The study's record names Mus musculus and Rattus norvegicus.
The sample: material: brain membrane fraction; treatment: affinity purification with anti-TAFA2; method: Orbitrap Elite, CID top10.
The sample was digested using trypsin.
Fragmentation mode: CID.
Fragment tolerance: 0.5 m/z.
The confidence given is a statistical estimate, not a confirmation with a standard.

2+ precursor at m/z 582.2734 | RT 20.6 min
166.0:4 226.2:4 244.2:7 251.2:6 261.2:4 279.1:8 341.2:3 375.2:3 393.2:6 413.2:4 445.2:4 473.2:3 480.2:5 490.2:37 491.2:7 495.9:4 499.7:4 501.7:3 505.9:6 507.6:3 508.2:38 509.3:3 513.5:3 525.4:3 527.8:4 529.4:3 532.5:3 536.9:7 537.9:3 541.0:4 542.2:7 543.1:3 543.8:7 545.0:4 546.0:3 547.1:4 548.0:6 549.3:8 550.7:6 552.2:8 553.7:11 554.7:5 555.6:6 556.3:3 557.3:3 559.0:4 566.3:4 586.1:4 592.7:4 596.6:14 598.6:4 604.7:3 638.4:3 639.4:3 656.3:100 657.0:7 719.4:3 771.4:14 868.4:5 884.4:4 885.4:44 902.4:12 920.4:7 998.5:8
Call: [Formyl]-HLNDPNSNPK (prob. 90%)
Molecular formula: C48H74N16O18; Precursor mass error: -3.8 ppm; Bonds covered: 6 of 9; From protein: Semaphorin-6D (Sema6d, Q76KF0); Observed mass: 1162.532 Da
Peak assignments:
166.0,b1
226.2,y2-H2O
244.2,y2
251.2,a2
261.2,b2-H2O
279.1,b2
341.2,y3-NH3
375.2,b3-H2O
393.2,b3
445.2,y4
480.2,a4
490.2,b4-H2O
508.2,b4
509.3,b4 M+1
638.4,y6-H2O
656.3,y6
719.4,b6
771.4,y7
868.4,y8-NH3
885.4,y8
902.4,b8-H2O
920.4,b8
998.5,y9